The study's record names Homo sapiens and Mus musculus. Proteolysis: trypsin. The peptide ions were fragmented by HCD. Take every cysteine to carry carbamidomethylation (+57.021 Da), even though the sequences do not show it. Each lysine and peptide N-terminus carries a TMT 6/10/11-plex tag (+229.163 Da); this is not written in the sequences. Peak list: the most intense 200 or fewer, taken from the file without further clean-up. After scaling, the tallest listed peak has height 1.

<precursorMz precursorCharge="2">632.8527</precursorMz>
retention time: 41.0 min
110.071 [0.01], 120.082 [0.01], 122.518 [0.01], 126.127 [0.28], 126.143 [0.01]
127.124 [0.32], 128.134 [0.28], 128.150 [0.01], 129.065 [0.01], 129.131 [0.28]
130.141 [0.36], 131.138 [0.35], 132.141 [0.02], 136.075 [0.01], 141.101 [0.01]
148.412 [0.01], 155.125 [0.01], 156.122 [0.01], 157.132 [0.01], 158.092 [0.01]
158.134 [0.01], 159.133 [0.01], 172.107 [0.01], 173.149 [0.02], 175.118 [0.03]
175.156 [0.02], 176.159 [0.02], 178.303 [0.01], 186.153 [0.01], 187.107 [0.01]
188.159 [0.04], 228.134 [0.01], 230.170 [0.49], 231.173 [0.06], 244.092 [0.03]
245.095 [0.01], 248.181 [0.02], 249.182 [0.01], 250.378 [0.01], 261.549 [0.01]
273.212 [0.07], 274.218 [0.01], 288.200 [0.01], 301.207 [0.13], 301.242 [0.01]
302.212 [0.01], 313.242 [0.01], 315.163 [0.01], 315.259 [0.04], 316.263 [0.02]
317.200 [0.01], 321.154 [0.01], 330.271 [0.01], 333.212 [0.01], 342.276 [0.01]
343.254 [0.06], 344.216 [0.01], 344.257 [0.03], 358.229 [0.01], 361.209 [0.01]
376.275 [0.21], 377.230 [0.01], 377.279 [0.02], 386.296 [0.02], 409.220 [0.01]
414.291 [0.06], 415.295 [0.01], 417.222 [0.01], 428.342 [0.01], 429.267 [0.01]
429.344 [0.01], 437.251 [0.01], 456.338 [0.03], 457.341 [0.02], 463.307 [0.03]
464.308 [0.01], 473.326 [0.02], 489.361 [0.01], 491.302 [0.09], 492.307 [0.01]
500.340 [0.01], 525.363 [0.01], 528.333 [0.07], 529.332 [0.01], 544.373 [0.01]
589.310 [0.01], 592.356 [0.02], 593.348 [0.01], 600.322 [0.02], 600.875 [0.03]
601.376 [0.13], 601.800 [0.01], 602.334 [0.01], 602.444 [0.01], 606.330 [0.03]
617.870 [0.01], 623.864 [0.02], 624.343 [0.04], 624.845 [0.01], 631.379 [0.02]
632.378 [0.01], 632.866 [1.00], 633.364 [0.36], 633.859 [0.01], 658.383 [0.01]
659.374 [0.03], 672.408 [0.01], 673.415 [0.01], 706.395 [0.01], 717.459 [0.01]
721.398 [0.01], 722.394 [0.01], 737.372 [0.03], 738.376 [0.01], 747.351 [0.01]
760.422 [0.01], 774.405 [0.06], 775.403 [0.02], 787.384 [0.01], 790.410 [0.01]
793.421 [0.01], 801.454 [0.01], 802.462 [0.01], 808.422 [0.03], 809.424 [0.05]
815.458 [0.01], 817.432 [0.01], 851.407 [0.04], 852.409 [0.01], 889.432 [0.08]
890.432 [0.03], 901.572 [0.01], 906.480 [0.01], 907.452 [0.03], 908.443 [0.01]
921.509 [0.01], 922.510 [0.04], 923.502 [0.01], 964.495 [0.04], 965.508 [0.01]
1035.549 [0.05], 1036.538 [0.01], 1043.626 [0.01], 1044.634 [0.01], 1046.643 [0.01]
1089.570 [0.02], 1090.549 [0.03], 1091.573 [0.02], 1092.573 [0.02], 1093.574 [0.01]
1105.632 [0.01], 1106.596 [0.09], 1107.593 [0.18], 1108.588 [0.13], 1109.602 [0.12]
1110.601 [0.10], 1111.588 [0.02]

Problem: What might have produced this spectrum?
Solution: ALNMDDK
Match probability: 0.99

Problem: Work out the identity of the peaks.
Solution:
126.127: reporter
127.124: reporter
128.134: reporter
129.131: reporter
130.141: reporter
131.138: reporter
132.141: reporter isotope
230.170: cleaved tag
231.173: cleaved tag isotope
273.212: a1
274.218: a1 isotope
301.207: b1
302.212: b1 isotope
376.275: y1
377.279: y1 isotope
386.296: a2
414.291: b2
415.295: b2 isotope
491.302: y2
492.307: y2 isotope
500.340: a3
528.333: b3
529.332: b3 isotope
606.330: y3
624.343: prec-NH3^2
624.845: prec-NH3^2 isotope
631.379: a4
632.378: a4 isotope
659.374: b4
737.372: y4
738.376: y4 isotope
774.405: b5
775.403: b5 isotope
851.407: y5
852.409: y5 isotope
889.432: b6
890.432: b6 isotope
964.495: y6

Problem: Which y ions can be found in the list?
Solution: y1, y2, y3, y4, y5 and y6.

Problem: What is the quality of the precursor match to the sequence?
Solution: Computed m/z 632.8522, giving +0.8 ppm error.

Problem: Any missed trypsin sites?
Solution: No missed cleavages.

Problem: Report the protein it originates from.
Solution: Deoxyribose-phosphate aldolase (Dera, Q91YP3, Mus musculus), residues 86 to 92.